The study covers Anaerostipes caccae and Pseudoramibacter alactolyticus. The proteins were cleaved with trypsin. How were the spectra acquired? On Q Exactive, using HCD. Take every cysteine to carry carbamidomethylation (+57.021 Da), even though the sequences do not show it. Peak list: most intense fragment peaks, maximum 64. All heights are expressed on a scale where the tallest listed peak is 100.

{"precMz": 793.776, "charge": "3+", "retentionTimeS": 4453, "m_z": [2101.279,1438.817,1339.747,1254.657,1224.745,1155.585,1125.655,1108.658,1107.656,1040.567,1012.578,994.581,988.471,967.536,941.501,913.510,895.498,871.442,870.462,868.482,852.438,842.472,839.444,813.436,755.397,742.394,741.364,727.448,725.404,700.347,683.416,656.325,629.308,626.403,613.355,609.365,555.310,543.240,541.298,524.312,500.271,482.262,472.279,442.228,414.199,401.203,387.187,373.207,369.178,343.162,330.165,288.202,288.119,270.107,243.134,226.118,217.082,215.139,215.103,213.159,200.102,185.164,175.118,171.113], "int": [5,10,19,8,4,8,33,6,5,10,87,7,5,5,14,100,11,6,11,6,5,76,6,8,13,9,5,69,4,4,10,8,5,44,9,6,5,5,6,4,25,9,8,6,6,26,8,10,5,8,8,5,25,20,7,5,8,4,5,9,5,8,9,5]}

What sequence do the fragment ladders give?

The precursor m/z of 793.776 at charge 3+ translates to a neutral mass of 2378.306 Da.

y series, reading in from the C-terminus, initial value water plus a proton (19.018):
y1 175.118: +156.100 = R
y2 288.202: +113.084 = L/I
y 626.403: +338.201 = a gap that this step does not resolve
y 727.448: +101.045 = T
y 842.472: +115.024 = D
y 913.510: +71.038 = A
y 1012.578: +99.068 = V
y 1125.655: +113.077 = L/I
y 1339.747: +214.092 = a gap consistent with D + V
y 1438.817: +99.070 = V
What remains between the final y ion and the whole peptide (MH+)? 940.50 = a gap that this step does not resolve

b series from the N-terminal end, starting value H+ (1.007):
b 288.119: +287.112 = a gap consistent with T + W
b 401.203: +113.084 = L/I
b 500.271: +99.068 = V
b 613.355: +113.084 = L/I
b 742.394: +129.039 = E
b 813.436: +71.042 = A
b 870.462: +57.026 = G
b 941.501: +71.039 = A
b 1040.567: +99.066 = V
b 1155.585: +115.018 = D
b 1254.657: +99.072 = V

That gives (287.112 Da)LVLEAGAVDVLVADT(338.201 Da)LR; these steps do not settle the rest. L = Leu or Ile.

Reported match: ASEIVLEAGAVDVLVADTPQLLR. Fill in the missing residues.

ASE weighs 287.112, for the gap of 287.112.
PQL weighs 338.195, for the gap of 338.201.
Peptide mass: 2378.306 Da (calculated).

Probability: 0.99
What each peak is:
175.118 y1
288.202 y2
626.403 y5
727.448 y6
842.472 y7
913.510 y8
1012.578 y9
1125.655 y10
1224.745 y11
1339.747 y12
1438.817 y13
288.119 b3
401.203 b4
500.271 b5
613.355 b6
742.394 b7
813.436 b8
870.462 b9
941.501 b10
1040.567 b11
1155.585 b12
1254.657 b13
609.365 y5-NH3
895.498 y8-H2O
994.581 y9-H2O
1107.656 y10-H2O
270.107 b3-H2O
482.262 b5-H2O
852.438 b9-H2O
373.207 a4
472.279 a5
171.113 int. AV
185.164 int. IV-CO
200.102 int. AGA
213.159 int. IV
215.103 int. VD
215.139 int. EI-CO
217.082 int. SE
226.118 int. PQ
243.134 int. EI
330.165 int. SEI
343.162 int. GAVD
387.187 int. VADT
1108.658 y10-H2O iso1